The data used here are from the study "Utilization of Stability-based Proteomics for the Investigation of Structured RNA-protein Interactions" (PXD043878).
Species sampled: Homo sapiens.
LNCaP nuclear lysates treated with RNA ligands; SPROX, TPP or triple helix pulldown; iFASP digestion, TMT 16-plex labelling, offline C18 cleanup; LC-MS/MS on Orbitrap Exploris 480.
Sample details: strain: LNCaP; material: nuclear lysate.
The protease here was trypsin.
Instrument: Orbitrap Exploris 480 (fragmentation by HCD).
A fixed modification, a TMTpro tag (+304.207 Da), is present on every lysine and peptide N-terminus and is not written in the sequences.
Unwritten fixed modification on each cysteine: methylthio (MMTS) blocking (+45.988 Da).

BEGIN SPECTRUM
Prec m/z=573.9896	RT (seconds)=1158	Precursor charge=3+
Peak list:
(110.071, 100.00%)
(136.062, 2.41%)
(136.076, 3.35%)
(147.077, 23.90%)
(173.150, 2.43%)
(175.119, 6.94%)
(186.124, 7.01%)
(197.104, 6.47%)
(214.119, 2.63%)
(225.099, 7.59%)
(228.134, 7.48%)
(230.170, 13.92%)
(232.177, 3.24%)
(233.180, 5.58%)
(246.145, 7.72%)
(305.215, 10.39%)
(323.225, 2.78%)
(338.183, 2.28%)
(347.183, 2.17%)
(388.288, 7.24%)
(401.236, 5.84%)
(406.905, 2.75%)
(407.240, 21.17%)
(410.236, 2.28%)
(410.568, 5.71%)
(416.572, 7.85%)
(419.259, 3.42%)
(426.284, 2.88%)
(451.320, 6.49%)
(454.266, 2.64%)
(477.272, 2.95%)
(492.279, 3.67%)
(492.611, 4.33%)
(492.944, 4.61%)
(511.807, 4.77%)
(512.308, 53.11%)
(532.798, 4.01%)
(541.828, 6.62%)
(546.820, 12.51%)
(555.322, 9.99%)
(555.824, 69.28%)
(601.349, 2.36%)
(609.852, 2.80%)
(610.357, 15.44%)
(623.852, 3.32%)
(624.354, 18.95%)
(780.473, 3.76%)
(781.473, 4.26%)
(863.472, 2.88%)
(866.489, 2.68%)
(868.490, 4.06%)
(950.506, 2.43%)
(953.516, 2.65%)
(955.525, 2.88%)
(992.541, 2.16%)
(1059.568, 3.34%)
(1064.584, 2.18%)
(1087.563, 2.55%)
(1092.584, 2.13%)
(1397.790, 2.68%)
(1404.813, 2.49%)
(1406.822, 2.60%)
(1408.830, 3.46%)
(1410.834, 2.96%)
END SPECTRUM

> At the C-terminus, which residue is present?
Glutamine, symbol Q.

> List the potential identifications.
NKGDSHLNVQ
How sure: high
Next best: none close

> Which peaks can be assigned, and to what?
mz,ion
110.071,Imm-H
147.077,y1
186.124,internal-NV-CO
197.104,internal-SH-CO
214.119,internal-NV
225.099,internal-SH
228.134,y2-H2O
246.145,y2
305.215,whole tag
338.183,internal-SHL
419.259,b1
426.284,b2 2+
512.308,b4 2+
546.820,b5-H2O 2+
555.824,b5 2+
624.354,b6 2+

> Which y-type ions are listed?
y1 and y2.

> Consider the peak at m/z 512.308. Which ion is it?
The signal at m/z 512.308 is annotated b4 2+: the first 4 residues (NKGD), charge 2+.

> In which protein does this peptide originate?
Protein LYRIC (MTDH, Q86UE4), residues 247 to 256.